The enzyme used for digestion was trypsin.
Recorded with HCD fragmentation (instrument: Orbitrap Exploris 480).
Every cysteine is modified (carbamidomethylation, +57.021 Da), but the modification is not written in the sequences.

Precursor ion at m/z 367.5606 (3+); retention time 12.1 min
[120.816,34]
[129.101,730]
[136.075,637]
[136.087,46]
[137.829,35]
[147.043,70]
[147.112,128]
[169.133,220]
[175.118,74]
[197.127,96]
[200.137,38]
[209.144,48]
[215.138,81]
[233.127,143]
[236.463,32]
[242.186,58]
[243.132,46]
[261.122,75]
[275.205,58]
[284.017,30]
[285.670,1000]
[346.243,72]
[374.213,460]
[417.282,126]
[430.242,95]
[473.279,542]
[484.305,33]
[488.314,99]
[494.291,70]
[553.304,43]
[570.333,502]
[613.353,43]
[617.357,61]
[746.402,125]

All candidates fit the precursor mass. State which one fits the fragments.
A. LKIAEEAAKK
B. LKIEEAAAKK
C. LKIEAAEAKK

Choose B, LKIEEAAAKK. In terms of matched b and y ions, the counts are 9 for A, 13 for B and 9 for C.

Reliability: firm, 99%
Fragment matches:
129.10 y1-18
147.11 y1
169.13 b3-18^2
209.14 y4^2
242.19 b2
275.21 y2
346.24 y3
417.28 y4
430.24 y8^2
484.31 b4
488.31 y5
494.29 y9^2
613.35 b5
617.36 y6
746.40 y7